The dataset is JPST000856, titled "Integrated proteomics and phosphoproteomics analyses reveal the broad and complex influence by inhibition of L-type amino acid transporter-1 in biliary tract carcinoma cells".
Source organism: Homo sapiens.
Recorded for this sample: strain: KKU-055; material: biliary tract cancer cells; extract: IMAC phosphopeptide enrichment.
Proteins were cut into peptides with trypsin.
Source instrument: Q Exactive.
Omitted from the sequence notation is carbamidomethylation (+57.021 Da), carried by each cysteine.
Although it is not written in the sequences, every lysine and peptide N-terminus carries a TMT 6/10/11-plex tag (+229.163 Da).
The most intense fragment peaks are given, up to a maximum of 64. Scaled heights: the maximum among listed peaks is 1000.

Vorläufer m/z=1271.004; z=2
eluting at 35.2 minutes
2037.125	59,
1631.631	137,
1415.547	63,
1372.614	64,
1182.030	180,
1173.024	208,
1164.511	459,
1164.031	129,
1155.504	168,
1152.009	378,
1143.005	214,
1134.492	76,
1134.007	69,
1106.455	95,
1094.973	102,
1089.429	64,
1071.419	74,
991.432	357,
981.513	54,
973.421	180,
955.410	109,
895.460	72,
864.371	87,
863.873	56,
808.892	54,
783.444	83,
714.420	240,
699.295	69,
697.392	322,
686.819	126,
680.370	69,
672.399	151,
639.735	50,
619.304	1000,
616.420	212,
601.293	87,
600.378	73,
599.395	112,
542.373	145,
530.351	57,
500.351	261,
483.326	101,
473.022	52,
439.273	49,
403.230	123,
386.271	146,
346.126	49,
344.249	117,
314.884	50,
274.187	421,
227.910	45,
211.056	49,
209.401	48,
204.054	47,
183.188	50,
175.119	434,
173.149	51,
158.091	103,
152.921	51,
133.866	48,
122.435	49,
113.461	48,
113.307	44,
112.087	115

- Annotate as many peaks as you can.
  [(112.09, "imm(R-17)"), (158.09, "y1-17"), (175.12, "y1"), (274.19, "y2"), (346.13, "int(SEE)"), (386.27, "b1"), (403.23, "y3"), (542.37, "b2"), (599.40, "b3"), (601.29, "y5-18"), (619.30, "y5"), (697.39, "b4-17"), (714.42, "b4"), (783.44, "b5-98"), (973.42, "y8-18"), (991.43, "y8"), (1089.43, "y9-17"), (1106.46, "y9")]

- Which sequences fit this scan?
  {"RRGDS[Phospho]ES[Phospho]EEDEQDSEEVR": "95%"}

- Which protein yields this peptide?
  Splicing factor C9orf78 (C9orf78, Q9NZ63), residues 11 to 28.

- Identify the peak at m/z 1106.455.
  The peak at m/z 1106.455 is the ion y9, which here means the last 9 residues (DEQDSEEVR), charge 1+.

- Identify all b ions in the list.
  b1, b2, b3 and b4.

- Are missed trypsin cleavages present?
  2 in total, after R1 and R2.